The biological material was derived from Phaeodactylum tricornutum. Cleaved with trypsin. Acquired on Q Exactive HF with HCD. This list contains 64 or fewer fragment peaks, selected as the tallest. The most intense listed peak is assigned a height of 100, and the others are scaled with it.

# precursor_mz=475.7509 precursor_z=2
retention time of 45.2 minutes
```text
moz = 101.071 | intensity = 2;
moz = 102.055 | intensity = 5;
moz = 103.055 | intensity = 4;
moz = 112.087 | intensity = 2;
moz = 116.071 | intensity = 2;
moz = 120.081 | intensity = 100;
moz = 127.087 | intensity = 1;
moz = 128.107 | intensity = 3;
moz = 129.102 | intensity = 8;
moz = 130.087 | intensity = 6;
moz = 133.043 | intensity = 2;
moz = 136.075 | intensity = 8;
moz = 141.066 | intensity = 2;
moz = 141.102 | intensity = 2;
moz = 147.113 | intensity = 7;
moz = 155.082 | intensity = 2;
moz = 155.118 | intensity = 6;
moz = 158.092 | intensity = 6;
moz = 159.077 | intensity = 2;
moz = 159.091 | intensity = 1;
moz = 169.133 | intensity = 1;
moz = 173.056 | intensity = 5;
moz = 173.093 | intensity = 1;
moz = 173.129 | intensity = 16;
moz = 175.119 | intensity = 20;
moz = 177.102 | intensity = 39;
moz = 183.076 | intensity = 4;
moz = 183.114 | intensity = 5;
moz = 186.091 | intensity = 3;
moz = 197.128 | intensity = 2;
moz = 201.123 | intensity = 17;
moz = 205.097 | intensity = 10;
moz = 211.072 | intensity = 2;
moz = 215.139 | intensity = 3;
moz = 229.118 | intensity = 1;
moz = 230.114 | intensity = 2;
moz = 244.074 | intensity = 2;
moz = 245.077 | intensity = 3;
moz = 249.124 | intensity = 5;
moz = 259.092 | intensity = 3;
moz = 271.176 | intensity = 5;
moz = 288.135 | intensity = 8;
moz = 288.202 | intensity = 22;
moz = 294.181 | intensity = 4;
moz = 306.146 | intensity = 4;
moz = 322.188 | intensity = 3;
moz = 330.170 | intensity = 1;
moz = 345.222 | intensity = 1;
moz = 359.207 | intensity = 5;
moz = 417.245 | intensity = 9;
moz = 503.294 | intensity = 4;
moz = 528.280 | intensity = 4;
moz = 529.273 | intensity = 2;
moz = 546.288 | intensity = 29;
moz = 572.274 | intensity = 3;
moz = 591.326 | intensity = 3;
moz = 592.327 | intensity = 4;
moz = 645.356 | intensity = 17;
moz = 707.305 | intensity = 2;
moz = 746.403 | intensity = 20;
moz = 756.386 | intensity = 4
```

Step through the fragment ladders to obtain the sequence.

With a charge of 2+, the precursor at m/z 475.7509 amounts to 949.487 Da as a neutral molecule.

Stepping through the y ions from the C-terminus, beginning from water plus a proton (19.018):
y1 175.119: +156.101 = R
y2 288.202: +113.083 = L/I
y3 417.245: +129.043 = E
y4 546.288: +129.043 = E
y5 645.356: +99.068 = V
y6 746.403: +101.047 = T
Final y -> MH+: 204.09 = a gap that may be F + G (this step gives no order)

b series (read from the N-terminus; start 1.007, a proton):
b2 205.097: +204.090 = a gap that may be F + G (this step gives no order)
b3 306.146: +101.049 = T

These singly charged ions give only part of the sequence: <204.090>TVEELR. I and L are not distinguished.

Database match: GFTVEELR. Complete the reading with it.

204.090: GF, 204.090 by calculation
Peptide mass: 949.487 Da (calculated).

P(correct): 99%
Annotated peaks: 102.06 -> imm E; 112.09 -> imm R-NH3; 120.08 -> imm F; 158.09 -> y1-NH3; 173.13 -> internal TV-CO; 175.12 -> y1; 177.10 -> a2; 183.11 -> internal TV-H2O; 201.12 -> internal TV; 205.10 -> b2; 229.12 -> internal VE; 249.12 -> internal FT; 259.09 -> internal EE; 271.18 -> y2-NH3; 288.14 -> b3-H2O; 288.20 -> y2; 306.15 -> b3; 417.25 -> y3; 528.28 -> y4-H2O; 546.29 -> y4; 645.36 -> y5; 746.40 -> y6